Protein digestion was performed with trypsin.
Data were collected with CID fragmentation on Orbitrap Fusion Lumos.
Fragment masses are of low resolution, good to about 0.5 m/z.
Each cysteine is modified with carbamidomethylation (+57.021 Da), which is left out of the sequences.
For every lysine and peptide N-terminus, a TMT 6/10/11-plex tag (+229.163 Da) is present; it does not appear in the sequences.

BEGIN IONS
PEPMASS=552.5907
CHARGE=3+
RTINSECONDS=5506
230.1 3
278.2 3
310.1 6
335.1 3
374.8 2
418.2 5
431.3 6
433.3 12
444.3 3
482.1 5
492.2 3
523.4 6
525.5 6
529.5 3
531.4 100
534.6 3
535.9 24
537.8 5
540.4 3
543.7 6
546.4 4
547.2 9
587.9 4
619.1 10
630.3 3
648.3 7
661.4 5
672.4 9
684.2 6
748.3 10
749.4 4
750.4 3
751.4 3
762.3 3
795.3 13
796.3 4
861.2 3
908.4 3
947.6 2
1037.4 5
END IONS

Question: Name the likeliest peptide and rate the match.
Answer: MADTFLEHM[+15.9949]CR
Certainty: confident
Other candidates: none in contention

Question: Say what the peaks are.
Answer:
m/z 335.1: y2 +CR
m/z 482.1: y3 +M[+15.9949]
m/z 619.1: y4 +H
m/z 310.1: y4^2
m/z 748.3: y5 +E
m/z 374.8: y5^2
m/z 861.2: y6 +L
m/z 431.3: y6^2
m/z 547.2: b3 +MAD
m/z 795.3: b5 +TF
m/z 908.4: b6 +L
m/z 1037.4: b7 +E
m/z 587.9: b8^2 +H
m/z 661.4: b9^2 +M[+15.9949]
m/z 630.3: b4-H2O
m/z 749.4: y5 M+1
m/z 796.3: b5 M+1

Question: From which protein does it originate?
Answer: Pyruvate kinase PKM (Pkm, P52480), residues 22 to 32.